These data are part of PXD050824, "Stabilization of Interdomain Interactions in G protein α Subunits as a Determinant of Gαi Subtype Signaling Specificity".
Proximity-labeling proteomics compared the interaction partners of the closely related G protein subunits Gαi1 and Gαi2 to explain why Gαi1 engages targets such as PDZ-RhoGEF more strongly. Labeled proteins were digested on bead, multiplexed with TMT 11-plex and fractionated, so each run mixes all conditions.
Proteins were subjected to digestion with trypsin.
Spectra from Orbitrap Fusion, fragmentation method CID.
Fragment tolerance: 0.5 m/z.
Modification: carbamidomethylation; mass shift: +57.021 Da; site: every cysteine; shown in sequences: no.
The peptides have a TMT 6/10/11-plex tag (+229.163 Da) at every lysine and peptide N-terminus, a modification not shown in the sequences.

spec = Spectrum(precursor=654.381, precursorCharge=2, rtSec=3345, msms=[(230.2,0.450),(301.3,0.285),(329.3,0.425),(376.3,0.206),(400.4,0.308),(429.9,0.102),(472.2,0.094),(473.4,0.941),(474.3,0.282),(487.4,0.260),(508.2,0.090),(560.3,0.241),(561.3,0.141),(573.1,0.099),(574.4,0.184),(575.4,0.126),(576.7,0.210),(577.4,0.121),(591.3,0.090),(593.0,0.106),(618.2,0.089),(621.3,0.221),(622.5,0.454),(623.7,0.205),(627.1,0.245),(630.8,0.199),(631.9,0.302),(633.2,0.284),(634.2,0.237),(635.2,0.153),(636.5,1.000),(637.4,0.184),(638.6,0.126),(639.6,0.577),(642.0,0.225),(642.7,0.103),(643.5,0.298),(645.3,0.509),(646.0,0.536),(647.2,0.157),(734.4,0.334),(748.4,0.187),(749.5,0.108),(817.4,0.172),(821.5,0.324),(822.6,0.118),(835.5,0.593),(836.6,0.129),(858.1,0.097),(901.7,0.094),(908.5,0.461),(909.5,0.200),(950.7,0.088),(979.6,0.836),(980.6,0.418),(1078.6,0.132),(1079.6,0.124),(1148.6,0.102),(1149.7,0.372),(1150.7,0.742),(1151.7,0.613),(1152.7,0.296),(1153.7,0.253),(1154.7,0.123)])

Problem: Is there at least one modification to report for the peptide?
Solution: No.

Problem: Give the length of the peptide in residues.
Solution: Length: 9 residues.

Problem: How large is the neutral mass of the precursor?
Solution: 1306.747 Da, calculated as (m/z − 1.00728) × 2.

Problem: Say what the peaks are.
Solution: 376.3: y_1+, 473.4: y_2+, 560.3: y_3+, 734.4: y_5+, 821.5: y_6+, 908.5: y_7+, 979.6: y_8+, 329.3: b_1+, 400.4: b_2+, 487.4: b_3+, 574.4: b_4+, 748.4: b_6+, 835.5: b_7+, 643.5: b_5-H2O+, 817.4: b_7-H2O+, 301.3: a_1+, 645.3: parent-H2O++, 474.3: y_2+ isotope, 749.5: b_6+ isotope, 822.6: y_6+ isotope, 836.6: b_7+ isotope, 909.5: y_7+ isotope, 980.6: y_8+ isotope

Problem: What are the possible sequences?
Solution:
1) VASSSSSPK 0.99